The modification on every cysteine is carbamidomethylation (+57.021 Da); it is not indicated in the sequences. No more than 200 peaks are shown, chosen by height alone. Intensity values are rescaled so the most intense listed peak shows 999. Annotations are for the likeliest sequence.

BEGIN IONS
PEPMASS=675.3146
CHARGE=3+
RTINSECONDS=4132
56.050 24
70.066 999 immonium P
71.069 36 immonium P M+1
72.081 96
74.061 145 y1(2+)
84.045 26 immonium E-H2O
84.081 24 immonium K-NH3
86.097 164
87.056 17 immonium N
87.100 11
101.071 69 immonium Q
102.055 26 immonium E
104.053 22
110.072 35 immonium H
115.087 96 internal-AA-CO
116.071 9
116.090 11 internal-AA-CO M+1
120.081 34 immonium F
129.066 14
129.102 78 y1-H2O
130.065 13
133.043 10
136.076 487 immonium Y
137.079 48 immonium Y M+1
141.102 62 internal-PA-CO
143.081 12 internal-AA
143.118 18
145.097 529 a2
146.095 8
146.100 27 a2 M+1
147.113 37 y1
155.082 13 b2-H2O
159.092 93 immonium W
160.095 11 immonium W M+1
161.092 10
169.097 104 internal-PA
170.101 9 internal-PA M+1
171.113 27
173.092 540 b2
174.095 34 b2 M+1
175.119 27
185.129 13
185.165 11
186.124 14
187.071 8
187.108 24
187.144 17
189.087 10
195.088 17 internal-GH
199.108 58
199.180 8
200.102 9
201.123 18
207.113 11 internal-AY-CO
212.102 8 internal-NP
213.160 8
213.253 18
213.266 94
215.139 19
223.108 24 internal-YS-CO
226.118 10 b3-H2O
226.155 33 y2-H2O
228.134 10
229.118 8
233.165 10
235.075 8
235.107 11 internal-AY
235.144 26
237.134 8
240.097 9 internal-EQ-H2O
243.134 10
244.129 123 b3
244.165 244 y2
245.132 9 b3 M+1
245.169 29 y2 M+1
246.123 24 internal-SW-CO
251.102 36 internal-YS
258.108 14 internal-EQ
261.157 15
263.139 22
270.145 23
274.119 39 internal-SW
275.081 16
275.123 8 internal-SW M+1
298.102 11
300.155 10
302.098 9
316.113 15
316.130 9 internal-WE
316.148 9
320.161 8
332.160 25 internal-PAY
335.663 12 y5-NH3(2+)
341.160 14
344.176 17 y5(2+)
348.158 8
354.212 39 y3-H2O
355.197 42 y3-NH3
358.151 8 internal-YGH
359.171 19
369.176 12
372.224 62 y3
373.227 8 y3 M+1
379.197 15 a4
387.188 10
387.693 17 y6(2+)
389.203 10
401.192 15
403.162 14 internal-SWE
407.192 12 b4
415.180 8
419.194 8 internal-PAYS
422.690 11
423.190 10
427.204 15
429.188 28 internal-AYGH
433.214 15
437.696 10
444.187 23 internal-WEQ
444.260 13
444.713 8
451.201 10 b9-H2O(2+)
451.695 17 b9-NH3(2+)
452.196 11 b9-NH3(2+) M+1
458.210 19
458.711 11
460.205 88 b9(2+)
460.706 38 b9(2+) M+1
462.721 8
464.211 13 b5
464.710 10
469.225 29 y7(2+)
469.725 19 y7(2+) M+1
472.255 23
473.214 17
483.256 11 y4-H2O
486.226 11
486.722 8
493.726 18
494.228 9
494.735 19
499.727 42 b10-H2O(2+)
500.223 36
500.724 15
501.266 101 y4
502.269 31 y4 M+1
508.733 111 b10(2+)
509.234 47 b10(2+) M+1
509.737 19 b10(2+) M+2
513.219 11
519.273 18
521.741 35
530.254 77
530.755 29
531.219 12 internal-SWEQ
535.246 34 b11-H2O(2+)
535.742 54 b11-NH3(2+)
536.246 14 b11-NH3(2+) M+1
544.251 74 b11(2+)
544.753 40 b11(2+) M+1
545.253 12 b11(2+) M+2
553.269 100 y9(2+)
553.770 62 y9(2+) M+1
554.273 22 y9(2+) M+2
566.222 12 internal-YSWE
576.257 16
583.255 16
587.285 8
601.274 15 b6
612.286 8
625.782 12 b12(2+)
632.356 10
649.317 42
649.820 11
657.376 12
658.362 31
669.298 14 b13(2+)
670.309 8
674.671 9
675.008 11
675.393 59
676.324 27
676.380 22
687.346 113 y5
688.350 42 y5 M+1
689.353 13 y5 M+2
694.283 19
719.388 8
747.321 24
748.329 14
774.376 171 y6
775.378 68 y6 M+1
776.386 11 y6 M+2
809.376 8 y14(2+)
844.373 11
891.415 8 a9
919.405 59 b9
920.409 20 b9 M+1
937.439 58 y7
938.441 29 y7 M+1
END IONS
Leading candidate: TAAYGHFGNPAYSWEQPK
Confidence in the match: 99%
Mods: none
Matched intensity: 77%
Bond coverage: 14 of 17
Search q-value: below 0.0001
Protein match: S-adenosylmethionine synthase (CNAG_00418, J9VGS7)
Location: 376-393
Precursor neutral mass: 2022.922 Da
Stretches of unproven order: T1-A2, F7-N9

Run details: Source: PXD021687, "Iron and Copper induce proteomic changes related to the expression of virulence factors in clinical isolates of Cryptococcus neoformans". Sample from Cryptococcus neoformans VNI. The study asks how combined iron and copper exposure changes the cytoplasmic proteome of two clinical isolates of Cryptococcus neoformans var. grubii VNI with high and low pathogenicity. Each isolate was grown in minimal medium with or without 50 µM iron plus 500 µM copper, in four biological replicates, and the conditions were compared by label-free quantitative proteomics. Experimental condition: strain: clinical isolate 2807 (VNI); material: cytoplasmic protein extract of yeast cells; medium: minimal medium. Peptides were generated by digestion with trypsin. Instrument used: Q Exactive HF.